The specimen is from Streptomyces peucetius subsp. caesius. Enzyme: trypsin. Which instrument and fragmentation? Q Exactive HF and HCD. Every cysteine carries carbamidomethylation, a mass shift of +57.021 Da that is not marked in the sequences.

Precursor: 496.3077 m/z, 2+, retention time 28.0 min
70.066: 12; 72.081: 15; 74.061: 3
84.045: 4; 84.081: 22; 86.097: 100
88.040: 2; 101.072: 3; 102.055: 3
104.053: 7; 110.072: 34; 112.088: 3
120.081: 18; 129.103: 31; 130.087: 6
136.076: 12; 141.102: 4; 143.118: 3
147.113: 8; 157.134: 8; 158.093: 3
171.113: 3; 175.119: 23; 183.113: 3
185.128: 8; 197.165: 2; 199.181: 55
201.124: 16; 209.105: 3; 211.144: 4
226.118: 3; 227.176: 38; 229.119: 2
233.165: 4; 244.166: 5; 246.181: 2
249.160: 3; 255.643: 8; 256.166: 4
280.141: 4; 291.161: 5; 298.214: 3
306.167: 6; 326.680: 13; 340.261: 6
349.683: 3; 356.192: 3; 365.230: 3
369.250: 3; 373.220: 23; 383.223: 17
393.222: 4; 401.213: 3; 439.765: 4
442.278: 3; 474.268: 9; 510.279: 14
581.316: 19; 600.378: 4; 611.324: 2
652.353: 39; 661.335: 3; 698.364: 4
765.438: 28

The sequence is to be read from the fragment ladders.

The precursor has m/z 496.3077 and charge 2+, which gives a neutral mass of 990.601 Da.

Take water plus a proton (19.018) as the start and read the y series from the C-terminus:
y1 175.119: +156.101 = R
y3 373.220: +198.101 = a gap consistent with P + T
y4 510.279: +137.059 = H
y5 581.316: +71.037 = A
y6 652.353: +71.037 = A
y7 765.438: +113.085 = L/I
Remaining mass between the last y ion and MH+: 226.17 = a mass that would fit L/I + L/I

b series, reading in from the N-terminus, initial value a proton (1.007):
b2 227.176: +226.169 = a mass that would fit L/I + L/I
b3 340.261: +113.085 = L/I

Reading, N- to C-terminus: <gap 226.169>LAAH<gap 198.101>R (unresolved stretches are given as masses). L = Leu or Ile.

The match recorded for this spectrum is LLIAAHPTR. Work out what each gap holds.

- LL: calculated 226.168, observed 226.169
- PT: calculated 198.100, observed 198.101
Total: 990.597 Da calculated, 990.601 Da from the precursor.

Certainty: confident, 99%
Fragment annotation: [(70.066, "imm. P"), (74.061, "imm. T"), (86.097, "imm. L/I"), (110.072, "imm. H"), (112.088, "imm. R-NH3"), (157.134, "internal IA-CO"), (158.093, "y1-NH3"), (175.119, "y1"), (185.128, "internal IA"), (199.181, "a2"), (209.105, "internal AH"), (227.176, "b2"), (255.643, "y4^2+"), (256.166, "internal IAA"), (280.141, "internal AAH"), (291.161, "y5^2+"), (298.214, "internal LIA"), (326.680, "y6^2+"), (340.261, "b3"), (356.192, "y3-NH3"), (369.250, "internal LIAA"), (373.220, "y3"), (383.223, "y7^2+"), (393.222, "internal IAAH"), (439.765, "y8^2+"), (510.279, "y4"), (581.316, "y5"), (652.353, "y6"), (765.438, "y7")]